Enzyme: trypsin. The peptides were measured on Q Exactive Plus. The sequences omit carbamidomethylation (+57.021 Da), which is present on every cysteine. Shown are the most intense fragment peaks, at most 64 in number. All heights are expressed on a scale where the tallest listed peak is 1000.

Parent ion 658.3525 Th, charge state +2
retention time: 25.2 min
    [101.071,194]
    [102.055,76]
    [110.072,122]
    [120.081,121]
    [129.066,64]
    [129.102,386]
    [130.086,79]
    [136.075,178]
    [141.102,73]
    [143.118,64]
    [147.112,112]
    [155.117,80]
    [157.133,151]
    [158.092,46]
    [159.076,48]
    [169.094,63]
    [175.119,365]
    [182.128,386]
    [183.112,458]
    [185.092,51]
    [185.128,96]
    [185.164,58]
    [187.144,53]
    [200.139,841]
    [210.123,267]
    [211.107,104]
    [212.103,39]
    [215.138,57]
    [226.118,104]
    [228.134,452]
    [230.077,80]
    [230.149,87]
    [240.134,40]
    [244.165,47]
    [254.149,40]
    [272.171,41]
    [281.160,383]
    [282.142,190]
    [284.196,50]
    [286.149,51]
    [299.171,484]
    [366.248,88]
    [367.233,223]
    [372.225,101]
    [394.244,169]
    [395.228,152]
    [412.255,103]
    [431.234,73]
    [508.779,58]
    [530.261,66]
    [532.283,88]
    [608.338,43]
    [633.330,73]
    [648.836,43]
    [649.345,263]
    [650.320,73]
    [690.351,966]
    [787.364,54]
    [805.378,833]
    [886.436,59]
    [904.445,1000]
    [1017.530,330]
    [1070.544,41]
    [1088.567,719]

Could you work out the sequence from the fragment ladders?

The precursor has m/z 658.3525 and charge 2+, which gives a neutral mass of 1314.690 Da.

Reading the y ions from the C-terminus, with water plus a proton (19.018) as the start:
y1 175.119: +156.101 = R
y? 431.234: +256.115 = perhaps Q + Q
y? 532.283: +101.049 = T
y? 633.330: +101.047 = T
y? 690.351: +57.021 = G
y? 805.378: +115.027 = D
y? 904.445: +99.067 = V
y? 1017.530: +113.085 = L/I
y? 1088.567: +71.037 = A
The whole peptide (MH+) lies 227.13 above the last y ion, matching maybe A + R, or L/I + N, or Q + V; order not shown

With a proton (1.007) as the starting point, the b ladder from the N-terminus reads:
b2 228.134: +227.127 = maybe A + R, or L/I + N, or Q + V; order not shown
b3 299.171: +71.037 = A
b4 412.255: +113.084 = L/I

Combined: (227.127 Da)ALVDGTT(256.115 Da)R. These steps give only the mass of each gap. Read L as L or I.

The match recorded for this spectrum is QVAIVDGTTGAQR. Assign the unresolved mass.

227.127 = QV (calculated 227.127)
256.115 = GAQ (calculated 256.117)
Total: 1314.689 Da calculated, 1314.690 Da from the precursor.

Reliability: 99%
Interpreted peaks:
m/z 101.071: a1
m/z 129.066: GA internal
m/z 157.133: AI-CO internal
m/z 158.092: y1-NH3
m/z 159.076: GT internal
m/z 175.119: y1
m/z 185.128: AI internal
m/z 200.139: a2
m/z 210.123: b2-H2O
m/z 211.107: b2-NH3
m/z 228.134: b2
m/z 281.160: b3-H2O
m/z 282.142: b3-NH3
m/z 284.196: VAI internal
m/z 286.149: y2-NH3
m/z 299.171: b3
m/z 394.244: b4-H2O
m/z 395.228: b4-NH3
m/z 412.255: b4
m/z 431.234: y4
m/z 532.283: y5
m/z 608.338: b6-H2O
m/z 633.330: y6
m/z 649.345: precursor-H2O(2+)
m/z 690.351: y7
m/z 787.364: y8-H2O
m/z 805.378: y8
m/z 886.436: y9-H2O
m/z 904.445: y9
m/z 1017.530: y10
m/z 1088.567: y11